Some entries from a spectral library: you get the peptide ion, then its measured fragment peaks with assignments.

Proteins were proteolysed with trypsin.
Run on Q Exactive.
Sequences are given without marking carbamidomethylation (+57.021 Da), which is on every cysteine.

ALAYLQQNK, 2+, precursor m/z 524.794
101.0708	6	immonium Q
102.0555	7	?
112.0723	16	?
118.0543	5	?
120.0811	13	?
129.1026	61	y1-H2O
130.0866	21	y1-NH3
131.0820	4	?
136.0760	53	immonium Y
147.1130	22	y1
157.1338	100	a2
185.1288	59	b2
187.1073	7	?
191.1782	6	?
207.1140	12	int(AY-CO)
235.1085	13	int(AY)
240.0980	6	?
254.6016	5	?
256.1648	13	b3
260.1984	5	?
295.3638	7	?
331.1982	11	?
335.1198	7	?
348.1924	8	int(LAY)
371.2013	13	y3-H2O
372.1863	19	y3-NH3
448.2899	11	?
500.2477	11	y4-NH3
517.2750	10	y4
630.3606	14	y5
793.4152	12	y6
Confidence: very strong